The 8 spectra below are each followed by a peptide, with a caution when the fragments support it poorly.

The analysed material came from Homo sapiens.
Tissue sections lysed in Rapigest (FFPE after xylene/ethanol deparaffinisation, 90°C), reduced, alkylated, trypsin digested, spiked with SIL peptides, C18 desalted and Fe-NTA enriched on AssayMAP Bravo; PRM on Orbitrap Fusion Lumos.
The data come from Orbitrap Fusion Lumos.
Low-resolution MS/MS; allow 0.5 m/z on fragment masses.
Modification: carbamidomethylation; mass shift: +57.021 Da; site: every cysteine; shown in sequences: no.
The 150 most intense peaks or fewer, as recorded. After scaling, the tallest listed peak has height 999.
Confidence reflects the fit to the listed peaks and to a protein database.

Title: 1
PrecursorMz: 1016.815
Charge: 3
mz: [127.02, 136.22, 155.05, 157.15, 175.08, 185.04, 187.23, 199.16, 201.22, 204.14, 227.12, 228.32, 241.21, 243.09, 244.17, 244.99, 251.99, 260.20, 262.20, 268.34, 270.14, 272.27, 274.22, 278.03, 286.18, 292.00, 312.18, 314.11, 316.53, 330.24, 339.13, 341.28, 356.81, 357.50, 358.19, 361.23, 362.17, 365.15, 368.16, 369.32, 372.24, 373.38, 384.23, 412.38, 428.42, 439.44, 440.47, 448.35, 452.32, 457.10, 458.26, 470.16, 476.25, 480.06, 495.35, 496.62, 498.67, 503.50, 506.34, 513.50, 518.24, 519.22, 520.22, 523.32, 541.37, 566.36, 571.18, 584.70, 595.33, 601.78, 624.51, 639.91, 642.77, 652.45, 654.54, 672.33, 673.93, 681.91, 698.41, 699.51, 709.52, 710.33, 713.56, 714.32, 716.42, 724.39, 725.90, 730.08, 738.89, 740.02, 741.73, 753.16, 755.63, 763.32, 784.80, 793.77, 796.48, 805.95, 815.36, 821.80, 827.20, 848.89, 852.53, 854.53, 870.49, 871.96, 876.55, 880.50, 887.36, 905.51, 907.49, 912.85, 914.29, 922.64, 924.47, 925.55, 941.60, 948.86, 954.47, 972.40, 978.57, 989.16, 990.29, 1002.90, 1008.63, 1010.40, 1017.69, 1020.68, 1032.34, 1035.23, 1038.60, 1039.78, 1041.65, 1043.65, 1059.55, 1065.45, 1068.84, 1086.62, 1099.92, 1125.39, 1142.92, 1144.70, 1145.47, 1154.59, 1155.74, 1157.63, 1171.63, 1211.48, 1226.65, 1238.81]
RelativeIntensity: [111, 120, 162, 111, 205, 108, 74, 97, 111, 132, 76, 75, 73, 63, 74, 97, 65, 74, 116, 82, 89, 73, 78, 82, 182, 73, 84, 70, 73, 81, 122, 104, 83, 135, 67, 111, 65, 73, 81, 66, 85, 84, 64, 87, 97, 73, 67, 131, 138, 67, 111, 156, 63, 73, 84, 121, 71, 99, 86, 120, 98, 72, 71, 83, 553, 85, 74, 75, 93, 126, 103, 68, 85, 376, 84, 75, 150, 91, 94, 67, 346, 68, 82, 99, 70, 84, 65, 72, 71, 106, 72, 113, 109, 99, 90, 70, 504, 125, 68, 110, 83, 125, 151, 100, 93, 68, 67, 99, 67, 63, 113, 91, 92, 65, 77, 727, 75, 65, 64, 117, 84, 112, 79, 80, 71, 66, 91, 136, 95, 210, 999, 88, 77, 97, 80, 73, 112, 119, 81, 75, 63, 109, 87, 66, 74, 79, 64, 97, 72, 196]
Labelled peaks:
175.08 y1
262.20 y2
361.23 y3
448.35 y4
595.33 y5
652.45 y6
709.52 y7
796.48 y8
925.55 y9
1038.60 y10
1238.81 y12
784.80 y15(2+)
286.18 b3
541.37 b6
654.54 b7
755.63 b8
1086.62 b11
805.95 b15(2+)
157.15 y1-18
907.49 y9-18
876.55 y17-98(2+)
268.34 b3-18
452.32 b5-18
852.53 b9-18
870.49 b9 or b16(2+)
710.33 y7 isotope
1039.78 y10 isotope
Ranking:
  TALALAITDSELS[+79.9663]DEEASILESGGFSVSR (prob. 0.65)
  TALALAITDS[+79.9663]ELSDEEASILESGGFSVSR (prob. 0.25)
  TALALAITDSELSDEEAS[+79.9663]ILESGGFSVSR (prob. 0.05)
  TALALAIT[+79.9663]DSELSDEEASILESGGFSVSR (prob. 0.05)
Protein's organism: Homo sapiens

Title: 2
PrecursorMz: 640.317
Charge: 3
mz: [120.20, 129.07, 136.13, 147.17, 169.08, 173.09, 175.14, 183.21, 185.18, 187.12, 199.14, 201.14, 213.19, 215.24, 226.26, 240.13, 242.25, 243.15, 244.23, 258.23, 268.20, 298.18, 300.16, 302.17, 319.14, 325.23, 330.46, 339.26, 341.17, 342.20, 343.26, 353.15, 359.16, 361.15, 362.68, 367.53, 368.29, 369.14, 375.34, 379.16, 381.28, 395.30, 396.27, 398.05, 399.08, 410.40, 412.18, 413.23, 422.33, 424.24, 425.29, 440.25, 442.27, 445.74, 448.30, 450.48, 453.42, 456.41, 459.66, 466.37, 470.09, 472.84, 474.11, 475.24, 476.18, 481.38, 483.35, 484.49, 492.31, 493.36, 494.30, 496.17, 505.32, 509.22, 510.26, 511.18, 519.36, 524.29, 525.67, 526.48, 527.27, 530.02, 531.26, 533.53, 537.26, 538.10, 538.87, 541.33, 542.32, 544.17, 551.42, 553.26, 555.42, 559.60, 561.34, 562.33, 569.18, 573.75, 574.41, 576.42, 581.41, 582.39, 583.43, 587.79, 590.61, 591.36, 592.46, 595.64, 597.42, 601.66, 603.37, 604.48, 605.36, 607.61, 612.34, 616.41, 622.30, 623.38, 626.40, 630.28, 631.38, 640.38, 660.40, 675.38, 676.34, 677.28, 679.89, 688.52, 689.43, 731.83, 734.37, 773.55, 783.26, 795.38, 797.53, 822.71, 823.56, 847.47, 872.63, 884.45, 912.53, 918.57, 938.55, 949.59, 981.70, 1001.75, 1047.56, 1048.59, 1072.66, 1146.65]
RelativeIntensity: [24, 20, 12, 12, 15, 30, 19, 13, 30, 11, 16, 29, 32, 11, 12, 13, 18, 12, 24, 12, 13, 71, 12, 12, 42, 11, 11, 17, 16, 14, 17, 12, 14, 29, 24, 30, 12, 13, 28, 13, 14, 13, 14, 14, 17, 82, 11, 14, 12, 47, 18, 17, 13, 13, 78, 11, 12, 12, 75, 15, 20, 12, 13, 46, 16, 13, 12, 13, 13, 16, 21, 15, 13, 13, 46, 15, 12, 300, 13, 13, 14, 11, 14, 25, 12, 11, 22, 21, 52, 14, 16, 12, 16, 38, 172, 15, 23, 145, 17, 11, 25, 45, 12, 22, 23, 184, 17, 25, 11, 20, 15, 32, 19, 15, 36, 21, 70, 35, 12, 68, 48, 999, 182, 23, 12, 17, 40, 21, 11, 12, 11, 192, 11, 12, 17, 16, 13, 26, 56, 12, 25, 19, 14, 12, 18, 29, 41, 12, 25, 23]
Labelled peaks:
175.14 y1
448.30 y4
561.34 y5
660.40 y6
773.55 y7
872.63 y8
1001.75 y9
1072.66 y10
213.19 b3(2+)
677.28 b5
734.37 b6
847.47 b7
424.24 b7(2+)
459.66 b8(2+)
1047.56 b9
524.29 b9(2+)
1146.65 b10
573.75 b10(2+)
630.28 b11(2+)
582.39 b16(3+)
226.26 b2-98
375.34 b7-98(2+)
475.24 b9-98(2+)
581.41 b11-98(2+)
Ranking:
  S[+79.9663]RTHDGLAEVLVLESGR (prob. 0.55)
  SRT[+79.9663]HDGLAEVLVLESGR (prob. 0.45)
Protein's organism: Homo sapiens

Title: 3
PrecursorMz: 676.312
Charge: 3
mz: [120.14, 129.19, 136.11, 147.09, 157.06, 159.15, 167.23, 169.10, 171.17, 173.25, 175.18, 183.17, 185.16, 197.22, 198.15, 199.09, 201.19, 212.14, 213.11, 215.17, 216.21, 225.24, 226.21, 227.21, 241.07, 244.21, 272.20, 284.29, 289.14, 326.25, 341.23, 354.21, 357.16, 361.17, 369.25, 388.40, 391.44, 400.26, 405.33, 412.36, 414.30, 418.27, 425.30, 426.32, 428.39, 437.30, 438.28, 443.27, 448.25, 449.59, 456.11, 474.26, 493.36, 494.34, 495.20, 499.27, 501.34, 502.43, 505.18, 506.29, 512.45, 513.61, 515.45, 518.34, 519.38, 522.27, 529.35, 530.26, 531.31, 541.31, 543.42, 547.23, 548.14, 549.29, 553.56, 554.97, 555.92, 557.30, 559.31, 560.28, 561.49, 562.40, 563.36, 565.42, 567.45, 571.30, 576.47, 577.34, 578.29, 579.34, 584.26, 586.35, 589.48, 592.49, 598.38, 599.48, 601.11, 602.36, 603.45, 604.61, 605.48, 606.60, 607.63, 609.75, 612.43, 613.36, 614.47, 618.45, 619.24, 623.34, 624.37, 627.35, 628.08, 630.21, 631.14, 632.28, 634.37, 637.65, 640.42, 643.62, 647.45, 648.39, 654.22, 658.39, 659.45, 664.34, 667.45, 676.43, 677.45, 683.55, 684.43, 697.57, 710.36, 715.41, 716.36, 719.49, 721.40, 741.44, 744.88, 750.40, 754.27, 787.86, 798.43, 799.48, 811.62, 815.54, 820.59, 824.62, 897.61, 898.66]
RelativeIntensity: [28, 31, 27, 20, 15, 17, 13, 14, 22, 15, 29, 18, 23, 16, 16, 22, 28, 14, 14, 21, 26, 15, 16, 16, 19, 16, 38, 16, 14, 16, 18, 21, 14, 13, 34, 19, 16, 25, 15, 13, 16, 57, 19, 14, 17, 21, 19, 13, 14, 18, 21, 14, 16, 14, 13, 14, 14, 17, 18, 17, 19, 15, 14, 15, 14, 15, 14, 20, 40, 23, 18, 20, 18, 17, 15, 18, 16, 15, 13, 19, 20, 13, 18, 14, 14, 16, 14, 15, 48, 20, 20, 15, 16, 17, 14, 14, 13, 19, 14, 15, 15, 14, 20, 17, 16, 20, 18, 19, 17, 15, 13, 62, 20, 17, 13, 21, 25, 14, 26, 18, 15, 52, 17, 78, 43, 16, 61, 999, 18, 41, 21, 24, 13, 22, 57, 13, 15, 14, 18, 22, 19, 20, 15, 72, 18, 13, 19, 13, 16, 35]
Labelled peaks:
175.18 y1
361.17 y2
418.27 y3
531.31 y4
659.45 y5
716.36 y6
474.26 b4
602.36 b5
715.41 b6
799.48 y7-98
241.07 b2-18
584.26 b5-18
798.43 b7-18
159.15 imm W
Ranking:
  EEQSQITSQVT[+79.9663]GQIGWR (prob. 0.95)
PTMs: phosphorylation on T11
Share of listed intensity explained: 11%
Protein's organism: Homo sapiens
Order taken from the database: E1-S4, T7-T11

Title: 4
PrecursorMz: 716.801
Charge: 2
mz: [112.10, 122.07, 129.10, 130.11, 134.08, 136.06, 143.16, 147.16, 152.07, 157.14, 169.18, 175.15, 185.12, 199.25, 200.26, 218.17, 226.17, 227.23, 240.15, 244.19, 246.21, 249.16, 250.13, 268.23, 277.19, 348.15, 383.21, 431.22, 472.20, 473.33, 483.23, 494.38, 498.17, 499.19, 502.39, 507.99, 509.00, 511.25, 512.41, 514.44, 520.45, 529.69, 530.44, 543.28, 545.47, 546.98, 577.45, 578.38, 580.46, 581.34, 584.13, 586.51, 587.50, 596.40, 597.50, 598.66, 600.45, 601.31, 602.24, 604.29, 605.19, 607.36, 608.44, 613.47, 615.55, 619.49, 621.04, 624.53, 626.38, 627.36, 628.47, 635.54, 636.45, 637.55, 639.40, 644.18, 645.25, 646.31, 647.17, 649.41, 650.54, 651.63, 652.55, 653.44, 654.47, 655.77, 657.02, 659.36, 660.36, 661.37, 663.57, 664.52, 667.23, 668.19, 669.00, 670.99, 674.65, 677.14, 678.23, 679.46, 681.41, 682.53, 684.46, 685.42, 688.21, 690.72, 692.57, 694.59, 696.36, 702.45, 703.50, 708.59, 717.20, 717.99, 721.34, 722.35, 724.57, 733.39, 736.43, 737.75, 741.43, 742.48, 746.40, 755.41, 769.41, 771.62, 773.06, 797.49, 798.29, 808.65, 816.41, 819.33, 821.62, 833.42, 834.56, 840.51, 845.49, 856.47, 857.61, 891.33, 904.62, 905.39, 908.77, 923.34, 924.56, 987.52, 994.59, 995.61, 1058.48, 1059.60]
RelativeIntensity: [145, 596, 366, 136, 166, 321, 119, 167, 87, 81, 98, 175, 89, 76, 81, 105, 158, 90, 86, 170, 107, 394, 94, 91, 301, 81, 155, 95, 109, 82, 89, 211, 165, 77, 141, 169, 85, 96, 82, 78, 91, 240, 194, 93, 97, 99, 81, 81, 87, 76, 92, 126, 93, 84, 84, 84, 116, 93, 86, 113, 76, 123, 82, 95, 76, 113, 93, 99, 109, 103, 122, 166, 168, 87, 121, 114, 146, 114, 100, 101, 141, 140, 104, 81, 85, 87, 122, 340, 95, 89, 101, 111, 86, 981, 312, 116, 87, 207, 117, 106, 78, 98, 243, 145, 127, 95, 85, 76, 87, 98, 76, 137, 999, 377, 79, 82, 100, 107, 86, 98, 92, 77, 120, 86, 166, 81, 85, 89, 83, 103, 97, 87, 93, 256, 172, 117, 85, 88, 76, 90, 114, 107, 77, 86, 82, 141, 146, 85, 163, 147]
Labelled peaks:
175.15 y1
246.21 y2
383.21 y3
498.17 y4
645.25 y5
746.40 y6
833.42 y7
277.19 b2
348.15 b3
987.52 y9-98
1058.48 y10-98
431.22 b4-98
511.25 b4-18
502.39 b5-98
249.16 a2
668.19 parent-98(2+)
834.56 y7 isotope
Ranking:
  YLAT[+79.9663]ASTM[+15.9949]DHAR (prob. 0.90)
  YLATAS[+79.9663]TM[+15.9949]DHAR (prob. 0.05)
PTMs: phosphorylation on T4 and oxidation on M8
Share of listed intensity explained: 18%
Protein's organism: Homo sapiens
Order taken from the database: Y1-L2, T4-A5

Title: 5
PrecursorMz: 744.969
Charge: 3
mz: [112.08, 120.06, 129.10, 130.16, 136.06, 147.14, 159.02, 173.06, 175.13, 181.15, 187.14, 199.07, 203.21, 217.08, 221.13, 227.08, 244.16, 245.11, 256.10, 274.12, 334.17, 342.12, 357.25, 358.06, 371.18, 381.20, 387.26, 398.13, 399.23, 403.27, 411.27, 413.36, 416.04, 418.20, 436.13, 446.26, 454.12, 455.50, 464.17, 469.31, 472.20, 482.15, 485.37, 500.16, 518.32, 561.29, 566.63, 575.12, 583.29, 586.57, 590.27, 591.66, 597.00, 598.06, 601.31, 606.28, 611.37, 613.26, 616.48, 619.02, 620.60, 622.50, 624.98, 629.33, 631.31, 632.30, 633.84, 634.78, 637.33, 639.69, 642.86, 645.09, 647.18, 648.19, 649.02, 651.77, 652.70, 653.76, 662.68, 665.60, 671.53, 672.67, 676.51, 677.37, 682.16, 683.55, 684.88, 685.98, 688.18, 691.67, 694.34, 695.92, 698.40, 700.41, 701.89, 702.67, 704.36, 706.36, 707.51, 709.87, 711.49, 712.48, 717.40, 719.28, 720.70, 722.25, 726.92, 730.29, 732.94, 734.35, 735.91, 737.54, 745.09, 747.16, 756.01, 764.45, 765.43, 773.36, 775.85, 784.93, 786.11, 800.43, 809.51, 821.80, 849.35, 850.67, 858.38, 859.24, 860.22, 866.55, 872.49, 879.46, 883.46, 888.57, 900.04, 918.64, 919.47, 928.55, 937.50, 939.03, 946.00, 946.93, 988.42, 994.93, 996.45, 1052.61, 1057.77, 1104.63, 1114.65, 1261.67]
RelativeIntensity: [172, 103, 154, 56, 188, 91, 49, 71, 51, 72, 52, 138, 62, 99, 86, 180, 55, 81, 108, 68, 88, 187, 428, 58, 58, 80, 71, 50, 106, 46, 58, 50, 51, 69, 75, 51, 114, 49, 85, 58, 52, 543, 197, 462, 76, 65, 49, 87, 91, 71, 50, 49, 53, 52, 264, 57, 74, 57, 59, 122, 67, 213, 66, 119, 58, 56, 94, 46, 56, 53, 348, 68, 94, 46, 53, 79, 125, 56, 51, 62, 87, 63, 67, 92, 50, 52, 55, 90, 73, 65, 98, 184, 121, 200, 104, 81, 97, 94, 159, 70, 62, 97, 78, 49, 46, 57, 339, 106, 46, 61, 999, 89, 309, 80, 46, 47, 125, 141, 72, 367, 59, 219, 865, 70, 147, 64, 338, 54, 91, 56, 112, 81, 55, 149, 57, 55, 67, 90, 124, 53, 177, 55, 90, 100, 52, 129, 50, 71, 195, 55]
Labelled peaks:
147.14 y1
357.25 y3
485.37 y4
622.50 y5
737.54 y6
866.55 y7
784.93 y13(2+)
858.38 y14(2+)
245.11 b2
722.25 b7
129.10 y1-18
642.86 y11-98(2+)
707.51 y12-98(2+)
735.91 y13-98(2+)
809.51 y14-98(2+)
860.22 y15-98(2+)
888.57 y16-98(2+)
946.00 y17-98(2+)
227.08 b2-18
342.12 b3-18
399.23 b4-18
500.16 b5-18
647.18 b6-18
704.36 b7-18
217.08 a2
937.50 y8 or y16(2+)
994.93 y17(2+) or b18-98(2+)
1052.61 y9 or y18(2+)
712.48 parent-98(3+)
120.06 imm F
136.06 imm Y
358.06 y3 isotope
648.19 b6-18 isotope
Ranking:
  EDDGTFGEYS[+79.9663]DAEDHKPLK (prob. 0.99)
PTMs: phosphorylation on S10
Share of listed intensity explained: 41%
Protein's organism: Homo sapiens
Order taken from the database: E1-D2, D3-T5, E8-A12, P17-L18

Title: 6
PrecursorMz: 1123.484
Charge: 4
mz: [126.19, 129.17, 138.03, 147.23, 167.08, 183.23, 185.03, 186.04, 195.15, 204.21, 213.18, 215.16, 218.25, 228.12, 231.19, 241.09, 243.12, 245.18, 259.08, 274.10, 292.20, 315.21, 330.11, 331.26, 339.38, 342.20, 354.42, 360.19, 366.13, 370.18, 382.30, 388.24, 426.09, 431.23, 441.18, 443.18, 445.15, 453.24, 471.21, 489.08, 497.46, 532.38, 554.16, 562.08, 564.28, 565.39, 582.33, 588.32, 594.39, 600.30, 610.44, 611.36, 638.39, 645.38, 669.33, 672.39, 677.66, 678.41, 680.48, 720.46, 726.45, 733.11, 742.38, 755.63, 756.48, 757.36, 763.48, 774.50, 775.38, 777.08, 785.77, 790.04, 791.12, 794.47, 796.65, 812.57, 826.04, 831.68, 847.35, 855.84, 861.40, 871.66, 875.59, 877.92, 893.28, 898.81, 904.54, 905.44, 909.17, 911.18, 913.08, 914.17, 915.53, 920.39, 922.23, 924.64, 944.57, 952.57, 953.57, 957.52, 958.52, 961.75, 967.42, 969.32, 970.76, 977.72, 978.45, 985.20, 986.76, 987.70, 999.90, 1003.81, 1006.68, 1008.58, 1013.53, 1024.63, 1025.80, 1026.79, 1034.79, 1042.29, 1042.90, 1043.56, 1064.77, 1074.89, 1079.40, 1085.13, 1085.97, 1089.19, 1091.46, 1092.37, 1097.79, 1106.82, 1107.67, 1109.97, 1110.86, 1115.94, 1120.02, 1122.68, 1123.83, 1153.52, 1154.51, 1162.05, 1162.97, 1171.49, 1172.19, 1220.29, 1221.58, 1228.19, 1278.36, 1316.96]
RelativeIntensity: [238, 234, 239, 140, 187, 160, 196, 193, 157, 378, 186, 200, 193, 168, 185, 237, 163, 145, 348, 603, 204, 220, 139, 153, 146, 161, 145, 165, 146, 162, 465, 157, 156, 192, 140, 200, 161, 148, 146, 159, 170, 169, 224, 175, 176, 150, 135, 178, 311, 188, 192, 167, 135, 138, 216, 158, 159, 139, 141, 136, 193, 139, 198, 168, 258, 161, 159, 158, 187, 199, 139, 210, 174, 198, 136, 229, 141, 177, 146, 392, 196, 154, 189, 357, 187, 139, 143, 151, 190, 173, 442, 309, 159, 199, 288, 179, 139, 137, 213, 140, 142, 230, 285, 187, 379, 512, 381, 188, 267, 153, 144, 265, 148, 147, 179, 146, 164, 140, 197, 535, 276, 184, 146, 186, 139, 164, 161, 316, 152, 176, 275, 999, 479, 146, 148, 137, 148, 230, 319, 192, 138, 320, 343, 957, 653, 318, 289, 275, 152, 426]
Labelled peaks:
147.23 y1
218.25 y2
331.26 y3
445.15 y4
532.38 y5
645.38 y6
774.50 y7
875.59 y8
913.08 y17(2+)
977.72 y18(2+)
1042.29 y19(2+)
1106.82 y20(2+)
1171.49 y21(2+)
1278.36 y23(2+)
861.40 b7
497.46 b9-98(2+)
1221.58 b11-98
970.76 b17-98(2+)
382.30 b7-98(2+) or b4-98
1220.29 b10 or b21-98(2+)
Ranking:
  KAS[+79.9663]IS[+79.9663]LTDDEVDDEEETIEEEEANEGVVDHQTELSNLAK (prob. 0.90)
  KAS[+79.9663]ISLT[+79.9663]DDEVDDEEETIEEEEANEGVVDHQTELSNLAK (prob. 0.10)
PTMs: phosphorylation on S3 and phosphorylation on S5
Share of listed intensity explained: 20%
Protein's organism: Homo sapiens
Order taken from the database: K1-T7, D8-E16, T17-I18, A23-Q31

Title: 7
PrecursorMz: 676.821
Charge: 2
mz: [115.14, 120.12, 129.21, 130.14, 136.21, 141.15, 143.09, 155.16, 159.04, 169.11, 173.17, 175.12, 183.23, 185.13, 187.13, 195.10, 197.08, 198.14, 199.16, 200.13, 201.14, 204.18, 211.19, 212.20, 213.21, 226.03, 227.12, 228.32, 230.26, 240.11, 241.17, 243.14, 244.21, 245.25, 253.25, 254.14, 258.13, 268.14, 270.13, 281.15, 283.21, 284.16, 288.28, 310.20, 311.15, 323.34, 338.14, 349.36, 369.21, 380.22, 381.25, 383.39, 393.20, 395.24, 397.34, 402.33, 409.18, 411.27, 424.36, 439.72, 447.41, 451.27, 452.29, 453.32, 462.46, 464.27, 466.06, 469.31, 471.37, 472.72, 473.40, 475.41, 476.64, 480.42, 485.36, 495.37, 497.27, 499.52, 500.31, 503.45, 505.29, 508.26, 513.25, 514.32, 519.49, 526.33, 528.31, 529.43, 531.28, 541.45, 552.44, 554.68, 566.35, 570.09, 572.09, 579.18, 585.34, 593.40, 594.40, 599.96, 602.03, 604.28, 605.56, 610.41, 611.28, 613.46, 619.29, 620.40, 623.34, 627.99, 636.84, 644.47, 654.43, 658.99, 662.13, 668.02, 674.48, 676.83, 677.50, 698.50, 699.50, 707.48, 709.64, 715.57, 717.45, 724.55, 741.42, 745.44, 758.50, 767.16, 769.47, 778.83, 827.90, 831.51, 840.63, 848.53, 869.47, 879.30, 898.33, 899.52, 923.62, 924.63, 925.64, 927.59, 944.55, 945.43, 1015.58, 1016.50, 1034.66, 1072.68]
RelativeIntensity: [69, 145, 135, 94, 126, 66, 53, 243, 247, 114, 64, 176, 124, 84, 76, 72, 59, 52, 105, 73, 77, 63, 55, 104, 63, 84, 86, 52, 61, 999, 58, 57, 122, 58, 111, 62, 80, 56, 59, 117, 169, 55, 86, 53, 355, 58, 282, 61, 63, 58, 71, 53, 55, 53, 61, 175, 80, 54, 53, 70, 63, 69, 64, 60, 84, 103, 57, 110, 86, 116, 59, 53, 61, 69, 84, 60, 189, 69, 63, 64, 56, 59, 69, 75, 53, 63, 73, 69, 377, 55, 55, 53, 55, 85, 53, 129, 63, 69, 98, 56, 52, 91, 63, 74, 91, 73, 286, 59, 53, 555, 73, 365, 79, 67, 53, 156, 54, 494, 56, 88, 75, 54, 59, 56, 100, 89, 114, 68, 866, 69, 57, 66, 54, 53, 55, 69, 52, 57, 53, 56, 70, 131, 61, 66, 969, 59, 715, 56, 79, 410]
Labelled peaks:
175.12 y1
288.28 y2
402.33 y3
531.28 y4
644.47 y5
758.50 y6
944.55 y7
472.72 y7(2+)
1015.58 y8
1072.68 y9
281.15 b2
338.14 b3
409.18 b4
514.32 y4-17
741.42 y6-17
183.23 b2-98
240.11 b3-98
311.15 b4-98
497.27 b5-98
611.28 b6-98
253.25 a2
310.20 a3
381.25 a4
627.99 parent-98(2+)
668.02 parent-18(2+)
159.04 imm W
945.43 y7 isotope
1016.50 y8 isotope
Ranking:
  S[+79.9663]LGAWNLENLR (prob. 0.99)
PTMs: phosphorylation on S1
Share of listed intensity explained: 46%
Protein's organism: Homo sapiens
Order taken from the database: S1-L2

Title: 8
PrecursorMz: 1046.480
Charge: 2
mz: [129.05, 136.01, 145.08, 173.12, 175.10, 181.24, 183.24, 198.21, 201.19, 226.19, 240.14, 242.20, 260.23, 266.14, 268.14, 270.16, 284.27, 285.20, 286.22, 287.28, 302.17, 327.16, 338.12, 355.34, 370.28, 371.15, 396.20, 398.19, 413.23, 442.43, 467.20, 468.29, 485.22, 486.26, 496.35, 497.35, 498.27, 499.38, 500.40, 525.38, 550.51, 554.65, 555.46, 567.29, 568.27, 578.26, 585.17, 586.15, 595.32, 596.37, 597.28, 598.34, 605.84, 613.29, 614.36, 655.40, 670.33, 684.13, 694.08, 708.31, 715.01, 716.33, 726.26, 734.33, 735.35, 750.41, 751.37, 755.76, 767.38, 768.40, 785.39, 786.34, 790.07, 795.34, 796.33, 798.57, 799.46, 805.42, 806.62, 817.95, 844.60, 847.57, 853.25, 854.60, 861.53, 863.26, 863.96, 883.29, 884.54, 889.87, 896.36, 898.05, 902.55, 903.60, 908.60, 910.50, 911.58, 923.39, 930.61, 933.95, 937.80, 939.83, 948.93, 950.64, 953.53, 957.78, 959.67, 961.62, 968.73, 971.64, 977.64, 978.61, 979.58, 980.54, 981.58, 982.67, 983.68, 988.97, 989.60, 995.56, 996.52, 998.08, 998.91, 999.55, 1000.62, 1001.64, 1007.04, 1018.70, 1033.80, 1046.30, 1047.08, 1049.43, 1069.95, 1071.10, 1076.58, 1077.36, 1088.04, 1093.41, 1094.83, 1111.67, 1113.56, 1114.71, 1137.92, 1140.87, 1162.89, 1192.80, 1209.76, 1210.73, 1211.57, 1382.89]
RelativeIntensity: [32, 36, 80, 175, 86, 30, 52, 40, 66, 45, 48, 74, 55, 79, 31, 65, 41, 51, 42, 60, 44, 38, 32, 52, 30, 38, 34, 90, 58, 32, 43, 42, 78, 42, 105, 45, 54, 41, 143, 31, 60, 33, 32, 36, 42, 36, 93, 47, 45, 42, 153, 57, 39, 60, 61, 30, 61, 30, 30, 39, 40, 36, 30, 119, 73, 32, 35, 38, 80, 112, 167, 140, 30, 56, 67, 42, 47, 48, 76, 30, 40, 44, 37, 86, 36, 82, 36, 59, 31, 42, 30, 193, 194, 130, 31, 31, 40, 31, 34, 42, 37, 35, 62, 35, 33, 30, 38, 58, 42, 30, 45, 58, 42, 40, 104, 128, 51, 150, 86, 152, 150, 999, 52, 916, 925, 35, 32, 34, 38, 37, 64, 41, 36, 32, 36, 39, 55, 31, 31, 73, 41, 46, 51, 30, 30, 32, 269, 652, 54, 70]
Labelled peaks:
175.10 y1
597.28 y5
734.33 y6
805.42 y7
902.55 y8
999.55 y9
500.40 y9(2+)
1209.76 y11
863.26 y16(2+)
768.40 b7
884.54 y8-18
981.58 y9-18
183.24 b2-98
270.16 b3-98
398.19 b4-98
613.29 b6-98
670.33 b7-98
750.41 b7-18
751.37 b7-17
785.39 b8-98
995.56 b10-98
1076.58 b10-17
496.35 y4 or b4
598.34 y5 isotope
735.35 y6 isotope
903.60 y8 isotope
Ranking:
  S[+79.9663]LSQSQGDPLPPAHTGTYR (prob. 0.40)
  SLS[+79.9663]QSQGDPLPPAHTGTYR (prob. 0.40)
  SLSQS[+79.9663]QGDPLPPAHTGTYR (prob. 0.20)
Protein's organism: Homo sapiens